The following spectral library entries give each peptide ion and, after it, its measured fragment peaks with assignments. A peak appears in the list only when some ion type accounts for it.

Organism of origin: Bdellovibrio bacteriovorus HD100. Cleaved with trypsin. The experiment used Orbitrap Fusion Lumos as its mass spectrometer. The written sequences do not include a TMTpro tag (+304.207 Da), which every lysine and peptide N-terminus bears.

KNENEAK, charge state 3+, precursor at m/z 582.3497
305.2145 | 63 cleaved tag
369.2622 | 51 b1^2
426.2838 | 24 b2^2
451.3192 | 92 y1
490.8051 | 50 b3^2
522.3564 | 100 y2
547.8293 | 36 b4^2
576.6751 | 58 parent-NH3^3
612.3467 | 71 b5^2
633.3884 | 12 y3-H2O
647.8667 | 47 b6^2
651.4016 | 52 y3
894.4880 | 20 y5
980.6082 | 15 b3
991.4952 | 18 y6-NH3
1008.5244 | 93 y6
1223.6938 | 19 b5
1294.7236 | 13 b6
How sure: very strong, 99%